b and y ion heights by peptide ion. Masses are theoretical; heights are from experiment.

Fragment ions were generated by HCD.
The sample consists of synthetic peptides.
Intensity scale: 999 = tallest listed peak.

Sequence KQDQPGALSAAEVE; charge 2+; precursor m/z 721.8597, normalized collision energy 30
148.060=589 [y1]
247.129=999 [y2]
257.161=30 [b2]
363.182=40 [b7 2+]
372.188=90 [b3]
376.171=50 [y3]
419.725=90 [b8 2+]
447.209=30 [y4]
463.241=200 [b9 2+]
498.759=260 [b10 2+]
500.246=380 [b4]
534.278=549 [b11 2+]
598.799=350 [b12 2+]
605.278=40 [y6]
648.333=110 [b13 2+]
654.321=50 [b6]
725.358=320 [b7]
838.442=400 [b8]
925.474=260 [b9]
943.473=180 [y10]
996.511=340 [b10]
1067.548=430 [b11]
1196.591=959 [b12]

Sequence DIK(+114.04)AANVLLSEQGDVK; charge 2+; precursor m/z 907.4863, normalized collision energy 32
147.113=280 [y1]
229.118=150 [b2]
246.181=340 [y2]
418.230=310 [y4]
471.256=789 [b3]
542.293=220 [b4]
546.288=360 [y5]
613.330=120 [b5]
675.331=260 [y6]
762.363=969 [y7]
875.447=639 [y8]
988.531=999 [y9]
1087.599=539 [y10]
1201.642=490 [y11]
1272.679=709 [y12]
1343.717=809 [y13]

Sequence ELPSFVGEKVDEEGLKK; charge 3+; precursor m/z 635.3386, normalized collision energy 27
147.113=32 [y1]
243.134=129 [b2]
523.298=16 [y9 2+]
616.330=177 [y11 2+]
665.864=129 [y12 2+]
703.398=16 [y6]
739.398=129 [y13 2+]
782.914=193 [y14 2+]
818.425=32 [y7]
831.441=999 [y15 2+]